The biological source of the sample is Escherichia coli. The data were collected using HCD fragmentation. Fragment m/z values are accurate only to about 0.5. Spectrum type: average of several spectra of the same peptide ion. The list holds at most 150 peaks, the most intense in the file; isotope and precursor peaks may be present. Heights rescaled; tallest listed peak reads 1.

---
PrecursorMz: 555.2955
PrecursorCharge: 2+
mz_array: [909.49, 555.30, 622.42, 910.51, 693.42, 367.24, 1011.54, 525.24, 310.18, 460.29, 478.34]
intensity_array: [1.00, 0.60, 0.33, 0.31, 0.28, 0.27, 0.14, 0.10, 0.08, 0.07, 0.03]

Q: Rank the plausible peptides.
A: VTESAALAGYK, almost certain

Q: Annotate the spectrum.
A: 310.18 (y2), 367.24 (y3), 460.29 (a5), 622.42 (y6), 693.42 (y7), 909.49 (y9), 910.51 (y9 isotope)

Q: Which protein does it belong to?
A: Fructose-1,6-bisphosphatase 1 class 2 (glpX, P0A9C9), residues 12 to 22.

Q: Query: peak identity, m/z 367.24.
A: The ion y3 accounts for m/z 367.24: the last 3 residues (GYK), charge 1+.